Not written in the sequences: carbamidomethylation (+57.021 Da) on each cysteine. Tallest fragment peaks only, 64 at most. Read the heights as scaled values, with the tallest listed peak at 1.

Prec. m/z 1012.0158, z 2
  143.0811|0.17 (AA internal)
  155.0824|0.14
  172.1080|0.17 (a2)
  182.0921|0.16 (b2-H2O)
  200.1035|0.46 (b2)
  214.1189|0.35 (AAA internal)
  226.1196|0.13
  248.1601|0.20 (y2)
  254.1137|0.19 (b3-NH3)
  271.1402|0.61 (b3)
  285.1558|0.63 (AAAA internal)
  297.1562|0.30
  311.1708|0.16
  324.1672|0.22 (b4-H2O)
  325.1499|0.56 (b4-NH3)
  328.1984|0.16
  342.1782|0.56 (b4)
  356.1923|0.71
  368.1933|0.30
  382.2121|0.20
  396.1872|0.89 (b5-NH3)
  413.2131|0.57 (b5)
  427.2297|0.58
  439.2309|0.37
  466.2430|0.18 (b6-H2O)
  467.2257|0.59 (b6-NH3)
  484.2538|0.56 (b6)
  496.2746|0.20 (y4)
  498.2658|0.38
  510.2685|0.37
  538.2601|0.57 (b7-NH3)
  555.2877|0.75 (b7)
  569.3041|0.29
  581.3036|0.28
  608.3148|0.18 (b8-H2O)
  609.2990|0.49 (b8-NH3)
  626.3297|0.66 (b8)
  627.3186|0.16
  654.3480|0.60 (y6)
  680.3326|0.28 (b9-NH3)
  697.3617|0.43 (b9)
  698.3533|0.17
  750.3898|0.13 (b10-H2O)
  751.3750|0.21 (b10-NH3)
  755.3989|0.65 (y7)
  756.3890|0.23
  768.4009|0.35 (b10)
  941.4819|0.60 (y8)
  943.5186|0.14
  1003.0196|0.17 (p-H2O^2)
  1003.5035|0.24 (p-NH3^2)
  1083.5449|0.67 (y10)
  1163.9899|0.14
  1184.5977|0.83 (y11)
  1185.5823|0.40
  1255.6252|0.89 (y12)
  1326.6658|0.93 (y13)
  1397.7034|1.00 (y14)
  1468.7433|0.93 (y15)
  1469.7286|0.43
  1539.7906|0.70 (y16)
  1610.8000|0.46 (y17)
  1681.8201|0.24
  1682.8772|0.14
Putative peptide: QAAAAAAAAAATAAWTGTTFTK - 0.99
Chemical formula: C89H139N25O29 | Mass error: -0.0 ppm | Share of listed intensity explained: 76% | Backbone bonds with an ion: 16 of 21 | Protein's organism: Homo sapiens | Neutral mass: 2022.017 Da | Order not fixed by the main ion series: Q1-A2, G17-T18, T19-F20, T21-K22

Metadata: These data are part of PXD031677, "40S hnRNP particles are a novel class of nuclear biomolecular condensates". Sample organism: Homo sapiens. The proteins were cleaved with trypsin.